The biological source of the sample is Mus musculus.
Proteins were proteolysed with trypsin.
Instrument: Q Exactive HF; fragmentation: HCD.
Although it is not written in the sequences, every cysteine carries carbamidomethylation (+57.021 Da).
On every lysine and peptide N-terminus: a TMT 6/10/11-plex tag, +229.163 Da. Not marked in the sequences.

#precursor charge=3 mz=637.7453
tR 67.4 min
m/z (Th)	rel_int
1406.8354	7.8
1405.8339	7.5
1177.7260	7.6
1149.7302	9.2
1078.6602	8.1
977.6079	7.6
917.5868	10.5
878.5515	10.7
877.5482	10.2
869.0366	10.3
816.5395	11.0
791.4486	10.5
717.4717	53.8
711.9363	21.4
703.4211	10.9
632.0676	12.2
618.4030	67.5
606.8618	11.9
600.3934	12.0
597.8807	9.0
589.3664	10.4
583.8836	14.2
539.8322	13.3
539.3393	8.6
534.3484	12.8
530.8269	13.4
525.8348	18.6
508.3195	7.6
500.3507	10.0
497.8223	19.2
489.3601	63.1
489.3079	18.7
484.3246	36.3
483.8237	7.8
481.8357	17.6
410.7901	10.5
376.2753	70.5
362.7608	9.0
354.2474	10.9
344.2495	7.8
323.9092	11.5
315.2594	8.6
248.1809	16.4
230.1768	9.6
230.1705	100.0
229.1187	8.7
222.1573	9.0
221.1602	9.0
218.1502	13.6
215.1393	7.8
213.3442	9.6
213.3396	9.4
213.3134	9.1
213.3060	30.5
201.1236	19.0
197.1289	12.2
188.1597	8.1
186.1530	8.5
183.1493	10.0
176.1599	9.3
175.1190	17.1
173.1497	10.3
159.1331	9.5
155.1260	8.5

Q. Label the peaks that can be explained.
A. 230.17: whole tag, 376.28: y1, 618.40: y3, 489.36: y2, 717.47: y4, 711.94: b10^2, 497.82: b6^2, 201.12: int(TV), 489.31: b6-17^2, 539.83: b7-17^2, 632.07: p-17^3, 600.39: y3-18, 816.54: y5, 703.42: b10-17^2, 917.59: y6, 589.37: b8-17^2, 597.88: b8^2, 229.12: int(VE), 539.34: b7-18^2, 1078.66: b7-17, 1406.84: b10-17 M+1, 1177.73: b8-17, 977.61: b6-17, 1405.83: b10-17

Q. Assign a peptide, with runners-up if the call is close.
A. RRPILETVVEIK - 0.99

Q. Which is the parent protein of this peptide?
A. Disks large homolog 2 (Dlg2, Q91XM9), residues 184 to 195.